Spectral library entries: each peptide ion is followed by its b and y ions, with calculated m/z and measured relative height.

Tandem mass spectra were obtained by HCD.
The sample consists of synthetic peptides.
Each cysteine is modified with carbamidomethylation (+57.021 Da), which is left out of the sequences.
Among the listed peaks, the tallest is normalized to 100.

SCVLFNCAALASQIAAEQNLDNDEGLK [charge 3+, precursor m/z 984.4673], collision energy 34
147.113  28.7 (y1)
248.070  69.9 (b2)
260.197  6.5 (y2)
317.218  40.1 (y3)
347.138  100.0 (b3)
395.682  10.9 (y7++)
446.261  31.5 (y4)
460.222  29.4 (b4)
561.288  21.8 (y5)
607.291  21.0 (b5)
675.331  53.6 (y6)
790.358  79.8 (y7)
903.442  50.0 (y8)
952.402  9.6 (b8)
1017.485  81.9 (y9)
1023.439  40.6 (b9)
1136.523  11.7 (b10)
1145.543  26.7 (y10)
1274.586  53.3 (y11)
1345.623  69.7 (y12)
1416.660  73.9 (y13)
1529.744  15.2 (y14)
1744.835  9.0 (y16)

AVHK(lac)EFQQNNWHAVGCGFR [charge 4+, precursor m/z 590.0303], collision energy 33
171.113  16.4 (b2)
175.119  37.3 (y1)
254.648  1.6 (b4++)
298.634  1.3 (y5++)
308.172  33.1 (b3)
319.169  17.6 (b5++)
322.187  4.1 (y2)
379.209  40.6 (y3)
392.703  13.3 (b6++)
456.732  10.2 (b7++)
508.288  36.5 (b4)
520.762  2.6 (b8++)
525.241  7.4 (y13+++)
596.261  10.7 (y5)
617.278  8.1 (y15+++)
637.330  100.0 (b5)
660.304  2.2 (b16+++)
679.311  10.9 (b17+++)
784.399  36.7 (b6)
912.457  12.8 (b7)
989.952  2.1 (b16++)
1040.516  2.5 (b8)

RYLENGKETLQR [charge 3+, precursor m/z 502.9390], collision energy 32
175.119  35.1 (y1)
259.158  1.5 (y4++)
281.653  1.2 (b4++)
303.178  8.6 (y2)
320.172  7.5 (b2)
338.674  1.0 (b5++)
367.185  1.6 (b6++)
387.727  6.9 (y6++)
416.262  33.5 (y3)
433.256  20.8 (b3)
473.259  7.3 (y8++)
495.754  26.9 (b8++)
517.309  59.8 (y4)
546.278  4.2 (b9++)
562.298  30.7 (b4)
602.820  0.5 (b10++)
646.352  100.0 (y5)
666.849  2.1 (b11++)
675.854  2.5 (y11++)
676.341  25.6 (b5)
733.363  37.7 (b6)
774.447  6.1 (y6)
831.468  9.2 (y7)
861.458  9.2 (b7)
945.511  1.8 (y8)
990.500  1.3 (b8)
1074.554  1.4 (y9)